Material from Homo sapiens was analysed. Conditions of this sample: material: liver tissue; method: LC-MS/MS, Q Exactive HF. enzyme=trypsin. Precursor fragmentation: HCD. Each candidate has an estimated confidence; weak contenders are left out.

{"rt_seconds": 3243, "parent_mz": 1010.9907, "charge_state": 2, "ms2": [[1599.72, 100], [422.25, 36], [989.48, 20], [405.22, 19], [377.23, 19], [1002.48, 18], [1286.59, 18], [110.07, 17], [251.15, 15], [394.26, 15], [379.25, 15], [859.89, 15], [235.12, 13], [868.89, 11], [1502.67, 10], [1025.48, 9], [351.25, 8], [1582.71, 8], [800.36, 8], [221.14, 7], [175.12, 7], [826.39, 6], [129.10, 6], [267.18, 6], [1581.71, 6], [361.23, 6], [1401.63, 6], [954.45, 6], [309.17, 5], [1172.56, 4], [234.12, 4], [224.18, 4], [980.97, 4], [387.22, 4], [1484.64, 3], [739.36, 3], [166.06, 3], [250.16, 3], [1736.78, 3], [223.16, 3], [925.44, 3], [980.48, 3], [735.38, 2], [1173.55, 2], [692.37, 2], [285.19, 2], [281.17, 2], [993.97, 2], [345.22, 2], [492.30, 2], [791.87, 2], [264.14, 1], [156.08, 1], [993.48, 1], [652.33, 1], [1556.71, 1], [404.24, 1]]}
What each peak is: 110.07 = imm H | 175.12 = y1 | 223.16 = int. LH-CO | 235.12 = int. HP | 251.15 = int. LH | 267.18 = b2-H2O | 285.19 = b2 | 345.22 = y3 | 394.26 = a3 | 404.24 = b3-H2O | 405.22 = b3-NH3 | 422.25 = b3 | 492.30 = y4 | 652.33 = y5 | 735.38 = b6 | 739.36 = y6 | 800.36 = y14 2+ | 826.39 = y7 | 859.89 = y15-H2O 2+ | 868.89 = y15 2+ | 925.44 = y16 2+ | 954.45 = y8 | 1002.48 = precursor-NH3 2+ | 1025.48 = y9 | 1172.56 = y10 | 1286.59 = y11 | 1401.63 = y12 | 1484.64 = y13-H2O | 1502.67 = y13 | 1581.71 = y14-H2O | 1582.71 = y14-NH3 | 1599.72 = y14 | 1736.78 = y15
Peptide candidates:
- [Carbamyl]-KLHPTDNFAQSSC[Carbamidomethyl]FGLR (99%)
PTMs: carbamylation on the N-terminus and carbamidomethylation on C13
Precursor error: +4.1 ppm
Explained intensity: 75%
Species: Homo sapiens